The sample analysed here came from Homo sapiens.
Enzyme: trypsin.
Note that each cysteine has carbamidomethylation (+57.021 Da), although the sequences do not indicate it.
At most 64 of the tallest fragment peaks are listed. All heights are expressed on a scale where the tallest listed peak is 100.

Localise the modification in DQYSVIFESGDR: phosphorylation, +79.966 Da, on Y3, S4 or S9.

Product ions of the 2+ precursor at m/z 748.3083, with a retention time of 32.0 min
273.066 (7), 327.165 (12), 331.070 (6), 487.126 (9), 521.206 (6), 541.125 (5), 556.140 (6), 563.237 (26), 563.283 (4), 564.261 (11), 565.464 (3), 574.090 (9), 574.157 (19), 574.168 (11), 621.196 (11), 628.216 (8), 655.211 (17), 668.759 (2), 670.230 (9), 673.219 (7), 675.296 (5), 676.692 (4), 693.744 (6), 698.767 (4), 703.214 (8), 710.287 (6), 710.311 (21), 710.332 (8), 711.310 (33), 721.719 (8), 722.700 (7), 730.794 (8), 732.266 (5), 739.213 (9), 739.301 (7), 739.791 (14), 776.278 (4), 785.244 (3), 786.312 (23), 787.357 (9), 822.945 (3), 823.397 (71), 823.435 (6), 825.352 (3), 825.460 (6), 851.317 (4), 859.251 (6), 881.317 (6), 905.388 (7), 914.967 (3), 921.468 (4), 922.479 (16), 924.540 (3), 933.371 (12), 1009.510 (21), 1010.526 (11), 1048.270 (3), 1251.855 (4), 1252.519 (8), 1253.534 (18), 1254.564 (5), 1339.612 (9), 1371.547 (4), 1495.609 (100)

The residue carrying it is Y3: DQY(+79.97)SVIFESGDR. It is Y3, and not S4, that fits b3 at 487.126 and y9 at 1009.510. The assignment to Y3 agrees with y5 at 563.237, b6 at 786.312 and y7 at 823.397, while the assignment to S9 does not.

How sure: 99%
Assignments:
mz,ion
563.237,y5
710.311,y6 +F
823.397,y7 +I
922.479,y8 +V
1009.510,y9 +S
1252.519,y10 +Y(+79.97)
487.126,b3 +DQY(+79.97)
574.157,b4 +S
673.219,b5 +V
786.312,b6 +I
933.371,b7 +F
556.140,b4-H2O
655.211,b5-H2O
905.388,a7
739.301,parent-H2O(2+)
739.791,parent-NH3(2+)
1495.609,parent